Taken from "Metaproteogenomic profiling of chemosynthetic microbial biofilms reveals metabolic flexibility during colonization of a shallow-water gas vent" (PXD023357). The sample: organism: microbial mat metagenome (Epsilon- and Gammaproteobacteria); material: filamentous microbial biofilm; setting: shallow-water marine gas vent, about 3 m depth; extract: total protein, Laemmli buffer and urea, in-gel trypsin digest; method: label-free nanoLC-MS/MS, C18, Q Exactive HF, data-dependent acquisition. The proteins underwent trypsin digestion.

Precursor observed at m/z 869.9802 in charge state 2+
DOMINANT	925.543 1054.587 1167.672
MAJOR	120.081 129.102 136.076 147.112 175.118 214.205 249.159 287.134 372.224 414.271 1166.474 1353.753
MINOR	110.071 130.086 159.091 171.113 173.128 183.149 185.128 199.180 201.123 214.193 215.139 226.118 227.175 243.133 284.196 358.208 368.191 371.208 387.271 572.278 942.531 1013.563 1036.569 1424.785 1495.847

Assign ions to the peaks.
y1	175.12
y3	387.27
y8	925.54
y9	1054.59
y10	1167.67
y11	1353.75
y12	1424.79
b6	572.28
y9-H2O	1036.57
b3-H2O	226.12
b5-H2O	368.19
a2	129.10
int LE-CO	215.14
int LE	243.13
int GSAA	287.13
int AWL	371.21
imm(W)	159.09

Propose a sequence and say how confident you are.
VGSAAWLEPNLVDVLR (prob. 99%)

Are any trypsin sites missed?
The peptide contains none.

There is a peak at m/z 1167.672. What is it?
mz=1167.672; ion=y10; description=the last 10 residues (LEPNLVDVLR), charge 1+

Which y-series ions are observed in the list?
y1, y3, y8, y9, y10, y11 and y12.